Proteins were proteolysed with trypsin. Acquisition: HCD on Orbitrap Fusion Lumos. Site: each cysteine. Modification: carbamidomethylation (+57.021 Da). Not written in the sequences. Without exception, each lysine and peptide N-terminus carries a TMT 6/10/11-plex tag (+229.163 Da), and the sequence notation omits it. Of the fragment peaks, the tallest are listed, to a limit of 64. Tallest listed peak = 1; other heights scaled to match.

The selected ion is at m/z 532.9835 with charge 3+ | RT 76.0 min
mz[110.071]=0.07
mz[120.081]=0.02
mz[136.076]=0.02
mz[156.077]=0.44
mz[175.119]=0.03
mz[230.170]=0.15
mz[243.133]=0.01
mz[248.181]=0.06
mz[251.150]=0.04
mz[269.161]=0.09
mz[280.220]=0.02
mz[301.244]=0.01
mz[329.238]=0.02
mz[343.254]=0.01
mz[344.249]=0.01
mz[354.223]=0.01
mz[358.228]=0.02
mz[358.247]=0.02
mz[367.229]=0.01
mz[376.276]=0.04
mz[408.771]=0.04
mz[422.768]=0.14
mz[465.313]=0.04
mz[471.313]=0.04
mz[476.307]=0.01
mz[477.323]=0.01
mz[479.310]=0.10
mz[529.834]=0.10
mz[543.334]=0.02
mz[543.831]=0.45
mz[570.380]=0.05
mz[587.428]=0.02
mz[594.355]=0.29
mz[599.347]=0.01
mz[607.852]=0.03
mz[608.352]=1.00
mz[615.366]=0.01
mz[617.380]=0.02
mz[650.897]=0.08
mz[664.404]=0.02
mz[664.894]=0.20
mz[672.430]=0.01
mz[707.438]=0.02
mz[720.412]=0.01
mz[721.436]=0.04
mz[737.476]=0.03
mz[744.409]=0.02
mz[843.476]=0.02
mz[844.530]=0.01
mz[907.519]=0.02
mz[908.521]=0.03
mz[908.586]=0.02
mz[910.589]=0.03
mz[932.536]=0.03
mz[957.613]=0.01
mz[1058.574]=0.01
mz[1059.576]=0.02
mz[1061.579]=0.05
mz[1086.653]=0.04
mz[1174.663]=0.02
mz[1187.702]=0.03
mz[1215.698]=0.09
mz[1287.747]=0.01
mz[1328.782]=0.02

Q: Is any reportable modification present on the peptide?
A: No reportable modification.

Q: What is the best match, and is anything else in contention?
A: KQELEEILH
Match probability: 99%

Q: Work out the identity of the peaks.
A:
  110.071 H immonium
  156.077 y1
  230.170 intact tag
  243.133 internal-EL
  251.150 y2-H2O
  269.161 y2
  358.247 b2^2
  422.768 b3^2
  479.310 b4^2
  543.831 b5^2
  587.428 b1
  599.347 b6-H2O^2
  608.352 b6^2
  664.894 b7^2
  721.436 b8^2
  844.530 b3
  957.613 b4
  1086.653 b5
  1187.702 a6
  1215.698 b6
  1328.782 b7

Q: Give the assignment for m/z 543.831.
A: m/z: 543.831 | Ion: b5^2 | Description: the first 5 residues (KQELE), charge 2+

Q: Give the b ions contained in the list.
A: b1, b2, b3, b4, b5, b6, b7 and b8.